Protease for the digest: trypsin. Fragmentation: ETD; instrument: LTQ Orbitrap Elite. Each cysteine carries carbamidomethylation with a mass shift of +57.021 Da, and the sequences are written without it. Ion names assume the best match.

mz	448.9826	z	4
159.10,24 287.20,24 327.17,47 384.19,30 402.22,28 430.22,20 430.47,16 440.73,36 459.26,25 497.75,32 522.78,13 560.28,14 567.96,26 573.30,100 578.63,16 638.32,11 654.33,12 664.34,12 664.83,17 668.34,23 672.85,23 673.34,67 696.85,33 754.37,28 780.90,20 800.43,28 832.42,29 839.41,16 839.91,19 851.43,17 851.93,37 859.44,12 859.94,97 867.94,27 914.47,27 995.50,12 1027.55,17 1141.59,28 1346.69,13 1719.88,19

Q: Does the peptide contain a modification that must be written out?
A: No, none.

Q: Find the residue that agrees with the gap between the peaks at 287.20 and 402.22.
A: The distance between the peaks is 115.02, which fits the residue mass of aspartate (D), 115.03.

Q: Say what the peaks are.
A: z_2 at 287.20; z_5++ at 327.17; z_6++ at 384.19; z_3 at 402.22; z_7++ at 440.73; c_4 at 459.26; z_8++ at 497.75; c_5 at 573.30; z_5+H at 654.33; z_11++ at 668.34; c_12++ at 696.85; c_13++ at 754.37; c_7 at 800.43; c_14++ at 832.42; z_14++ at 839.41; z_14++ isotope at 839.91; c_8 at 914.47; z_8+H at 995.50; c_9 at 1027.55; c_10 at 1141.59

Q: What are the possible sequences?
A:
1. VEVNNLNNLNNHDRK, 99%